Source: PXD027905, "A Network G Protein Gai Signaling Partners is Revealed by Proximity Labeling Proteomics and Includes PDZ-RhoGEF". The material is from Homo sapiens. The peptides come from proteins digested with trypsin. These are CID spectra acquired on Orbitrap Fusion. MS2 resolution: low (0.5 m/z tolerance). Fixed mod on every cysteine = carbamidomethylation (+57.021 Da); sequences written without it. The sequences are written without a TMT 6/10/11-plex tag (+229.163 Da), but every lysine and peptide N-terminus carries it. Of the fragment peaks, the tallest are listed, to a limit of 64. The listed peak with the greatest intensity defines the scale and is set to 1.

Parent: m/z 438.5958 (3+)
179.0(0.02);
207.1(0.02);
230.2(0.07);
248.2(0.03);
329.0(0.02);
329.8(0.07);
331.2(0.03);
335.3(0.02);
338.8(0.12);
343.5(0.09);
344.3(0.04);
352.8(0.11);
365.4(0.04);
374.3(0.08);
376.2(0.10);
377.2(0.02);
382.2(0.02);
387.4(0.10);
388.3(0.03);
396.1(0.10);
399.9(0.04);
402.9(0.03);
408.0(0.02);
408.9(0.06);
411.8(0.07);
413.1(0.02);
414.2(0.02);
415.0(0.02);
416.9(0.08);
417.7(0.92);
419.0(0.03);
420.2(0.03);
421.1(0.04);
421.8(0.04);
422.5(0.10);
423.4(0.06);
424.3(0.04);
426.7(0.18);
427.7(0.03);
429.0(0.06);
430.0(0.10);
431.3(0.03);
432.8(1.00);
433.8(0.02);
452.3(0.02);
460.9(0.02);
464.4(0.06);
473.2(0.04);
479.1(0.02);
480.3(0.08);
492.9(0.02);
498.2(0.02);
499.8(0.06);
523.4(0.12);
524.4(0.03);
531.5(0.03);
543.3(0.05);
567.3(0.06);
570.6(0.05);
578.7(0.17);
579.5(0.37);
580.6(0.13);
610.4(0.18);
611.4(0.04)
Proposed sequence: IHSHSFK
Posterior probability: 0.99
Mods: only the fixed ones; Elemental formula: C55[13C]8H98N14[15N]2O14; Theoretical neutral mass: 1312.7658 Da; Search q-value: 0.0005; Protein: Fibronectin type-III domain-containing protein 3A (FNDC3A, Q9Y2H6); Residues the ladder does not order: I1-H2
Peaks accounted for: 352.8 = b4++, 376.2 = y1+, 377.2 = y1+ isotope, 387.4 = b5-H2O++, 396.1 = b5++, 417.7 = y5++, 432.8 = prec-H2O+++, 480.3 = b2+, 523.4 = y2+, 524.4 = y2+ isotope, 567.3 = b3+, 610.4 = y3+, 611.4 = y3+ isotope